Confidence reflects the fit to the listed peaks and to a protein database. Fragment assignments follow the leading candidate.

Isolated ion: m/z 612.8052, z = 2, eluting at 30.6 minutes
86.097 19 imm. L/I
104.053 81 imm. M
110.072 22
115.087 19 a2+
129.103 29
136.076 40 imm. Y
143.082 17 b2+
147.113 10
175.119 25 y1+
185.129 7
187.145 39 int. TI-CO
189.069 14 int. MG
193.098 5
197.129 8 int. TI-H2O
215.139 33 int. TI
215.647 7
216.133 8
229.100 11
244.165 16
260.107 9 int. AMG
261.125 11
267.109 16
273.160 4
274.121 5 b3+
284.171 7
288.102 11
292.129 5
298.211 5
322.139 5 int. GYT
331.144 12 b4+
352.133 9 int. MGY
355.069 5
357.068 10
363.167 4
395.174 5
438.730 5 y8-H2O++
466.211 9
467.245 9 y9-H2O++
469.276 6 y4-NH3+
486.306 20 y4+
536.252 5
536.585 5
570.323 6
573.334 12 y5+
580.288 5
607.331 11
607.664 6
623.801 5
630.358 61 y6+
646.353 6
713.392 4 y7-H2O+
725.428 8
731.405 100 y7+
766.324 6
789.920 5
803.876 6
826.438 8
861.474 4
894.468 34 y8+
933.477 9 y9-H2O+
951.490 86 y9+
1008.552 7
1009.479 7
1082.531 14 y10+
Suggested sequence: AAMGYTGSPTIR
Match probability: 0.99
Alternatives: none in contention
Modified residues: none; Error: -0.8 ppm; Backbone bonds with an ion: 8 of 11; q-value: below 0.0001; Source protein: Inosine-5'-monophosphate dehydrogenase (guaB, Q0RRL5); Position in protein: 462-473; Species: Frankia alni; Observed mass: 1223.596 Da

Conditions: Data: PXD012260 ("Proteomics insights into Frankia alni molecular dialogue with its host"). The biological source of the sample is Frankia alni ACN14a. Sample conditions: strain: ACN14a. Protein cleavage by trypsin. For these measurements the instrument was Q Exactive.